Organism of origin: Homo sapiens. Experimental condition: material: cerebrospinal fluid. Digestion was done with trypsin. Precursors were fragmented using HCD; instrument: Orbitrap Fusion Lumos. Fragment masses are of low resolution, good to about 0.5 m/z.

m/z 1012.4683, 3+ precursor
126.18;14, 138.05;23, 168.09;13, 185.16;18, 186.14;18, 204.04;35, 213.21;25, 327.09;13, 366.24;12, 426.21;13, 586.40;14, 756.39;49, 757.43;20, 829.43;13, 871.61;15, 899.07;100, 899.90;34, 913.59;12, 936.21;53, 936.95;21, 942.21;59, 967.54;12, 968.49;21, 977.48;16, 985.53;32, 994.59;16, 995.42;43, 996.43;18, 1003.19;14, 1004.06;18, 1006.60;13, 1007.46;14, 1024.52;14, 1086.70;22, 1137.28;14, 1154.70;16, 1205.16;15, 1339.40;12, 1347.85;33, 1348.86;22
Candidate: VLEPTSTHESEHQSGAWC[+57.0215]KDPLQAGDR
Estimated confidence: 0.90
Other contenders: none found
PTMs: carbamidomethylation on C18
Elemental formula: C127H195N39O46S
Precursor mass error: -0.3 ppm
Share of listed intensity explained: 42%
From protein: Adhesion G protein-coupled receptor L1 (ADGRL1, O94910)
Protein positions: 147-173
Organism: Homo sapiens
Measured neutral mass: 3034.383 Da
Order not shown by the fragments: V1-L2, P4-S6, H8-E9, S10-E11, H12-K19, P21-R27
Fragment matches: 185.16: a_2, 213.21: b_2, 756.39: y_7, 757.43: y_7 isotope, 871.61: y_8, 899.07: y_24 3+, 913.59: y_16 2+, 942.21: y_25 3+, 994.59: b_9, 1006.60: parent-H2O 3+, 1154.70: y_20 2+, 1205.16: y_21 2+, 1347.85: y_24 2+ or b_12